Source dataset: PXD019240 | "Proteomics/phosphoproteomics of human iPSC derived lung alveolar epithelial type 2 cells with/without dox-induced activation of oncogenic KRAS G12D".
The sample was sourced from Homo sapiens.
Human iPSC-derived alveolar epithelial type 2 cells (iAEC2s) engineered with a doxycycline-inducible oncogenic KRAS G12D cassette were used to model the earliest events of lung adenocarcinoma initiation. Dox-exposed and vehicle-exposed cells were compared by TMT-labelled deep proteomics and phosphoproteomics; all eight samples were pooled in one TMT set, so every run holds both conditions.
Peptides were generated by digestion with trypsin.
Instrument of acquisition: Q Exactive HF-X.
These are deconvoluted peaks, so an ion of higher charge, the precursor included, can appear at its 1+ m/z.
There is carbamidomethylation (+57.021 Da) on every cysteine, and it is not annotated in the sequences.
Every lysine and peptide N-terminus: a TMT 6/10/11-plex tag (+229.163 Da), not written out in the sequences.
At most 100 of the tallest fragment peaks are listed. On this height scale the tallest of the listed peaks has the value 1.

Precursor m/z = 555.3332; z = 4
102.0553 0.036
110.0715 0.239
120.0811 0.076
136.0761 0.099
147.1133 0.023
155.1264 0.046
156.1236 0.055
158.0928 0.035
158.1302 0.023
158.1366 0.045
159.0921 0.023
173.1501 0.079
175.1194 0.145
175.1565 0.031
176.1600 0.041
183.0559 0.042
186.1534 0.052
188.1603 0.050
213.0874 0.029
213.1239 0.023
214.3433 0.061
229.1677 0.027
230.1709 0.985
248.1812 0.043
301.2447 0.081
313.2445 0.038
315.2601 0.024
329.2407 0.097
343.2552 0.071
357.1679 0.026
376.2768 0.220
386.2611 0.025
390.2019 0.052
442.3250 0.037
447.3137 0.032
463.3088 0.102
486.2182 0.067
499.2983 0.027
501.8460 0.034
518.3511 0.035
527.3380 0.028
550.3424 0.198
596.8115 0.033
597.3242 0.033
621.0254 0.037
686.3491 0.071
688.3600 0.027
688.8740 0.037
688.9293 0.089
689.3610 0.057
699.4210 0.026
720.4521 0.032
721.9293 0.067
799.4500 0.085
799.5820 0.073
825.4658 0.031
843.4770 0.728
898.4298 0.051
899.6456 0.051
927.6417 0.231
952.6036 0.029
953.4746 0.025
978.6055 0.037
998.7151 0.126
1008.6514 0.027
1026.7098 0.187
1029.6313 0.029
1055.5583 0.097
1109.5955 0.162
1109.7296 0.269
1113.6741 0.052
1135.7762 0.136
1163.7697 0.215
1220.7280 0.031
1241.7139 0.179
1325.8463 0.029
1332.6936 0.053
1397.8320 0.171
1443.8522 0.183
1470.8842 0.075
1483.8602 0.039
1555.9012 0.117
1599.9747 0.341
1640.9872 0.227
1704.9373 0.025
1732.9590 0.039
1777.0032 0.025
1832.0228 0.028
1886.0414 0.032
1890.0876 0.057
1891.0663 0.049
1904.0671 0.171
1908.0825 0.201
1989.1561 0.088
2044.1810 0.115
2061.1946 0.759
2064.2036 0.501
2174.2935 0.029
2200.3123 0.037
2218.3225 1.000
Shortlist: {"VLKQVHPDTGISSK with a sodium ion in place of a proton (+21.982 Da) (unlocalised)": 0.90}
Peak identities:
- imm H, 110.07
- intact tag, 230.17
- a1+, 301.24
- b1+, 329.24
- y1+, 376.28
- b2+, 442.33
- y2+, 463.31
- y3+, 550.34
- y9++, 596.81
- b8++, 699.42
- y5+, 720.45
- b3+, 799.58
- a4+, 899.65
- b4+, 927.64
- a5+, 998.72
- b5+, 1026.71
- y8+, 1055.56
- a6+, 1135.78
- b6+, 1163.77
- b8+, 1397.83
- b10+, 1555.90
- y12+, 1777.00
- y13+, 1890.09
- parent+, 2218.32